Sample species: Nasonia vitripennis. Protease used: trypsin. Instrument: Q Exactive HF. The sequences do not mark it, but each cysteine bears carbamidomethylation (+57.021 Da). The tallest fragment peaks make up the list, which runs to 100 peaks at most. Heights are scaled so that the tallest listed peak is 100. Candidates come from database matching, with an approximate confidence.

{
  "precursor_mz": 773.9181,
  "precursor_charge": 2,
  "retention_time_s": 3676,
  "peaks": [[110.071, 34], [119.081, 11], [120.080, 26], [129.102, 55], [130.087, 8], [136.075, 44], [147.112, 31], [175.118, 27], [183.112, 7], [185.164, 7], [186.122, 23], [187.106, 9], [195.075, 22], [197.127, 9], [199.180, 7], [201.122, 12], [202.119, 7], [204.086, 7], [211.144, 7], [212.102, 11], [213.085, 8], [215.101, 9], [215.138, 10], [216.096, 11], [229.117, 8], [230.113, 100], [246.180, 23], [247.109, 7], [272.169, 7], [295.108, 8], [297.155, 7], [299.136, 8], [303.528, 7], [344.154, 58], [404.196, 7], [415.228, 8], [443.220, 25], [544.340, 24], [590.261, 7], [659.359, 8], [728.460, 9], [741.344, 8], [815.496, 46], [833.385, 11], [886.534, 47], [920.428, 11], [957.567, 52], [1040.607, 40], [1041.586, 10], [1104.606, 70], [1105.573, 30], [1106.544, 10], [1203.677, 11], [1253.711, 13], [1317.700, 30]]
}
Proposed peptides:
1. TQNVM(+15.99)AASAIANIVK, secure, 99%
Mods: oxidation on M5; Calculated mass: 1545.8185 Da; Precursor mass error: +2.0 ppm; Protein: T-complex protein 1 subunit alpha (100115577, A0A7M7G490); Measured neutral mass: 1545.822 Da
Fragment matches: 129.102 -> y1-H2O; 130.087 -> y1-NH3; 147.112 -> y1; 202.119 -> a2; 212.102 -> b2-H2O; 213.085 -> b2-NH3; 230.113 -> b2; 246.180 -> y2; 247.109 -> int VM(+15.99); 344.154 -> b3; 415.228 -> a4; 443.220 -> b4; 544.340 -> y5; 590.261 -> b5; 659.359 -> y13++; 728.460 -> y7; 815.496 -> y8; 886.534 -> y9; 957.567 -> y10; 1040.607 -> y11-CH4SO; 1104.606 -> y11; 1203.677 -> y12; 1253.711 -> y13-CH4SO; 1317.700 -> y13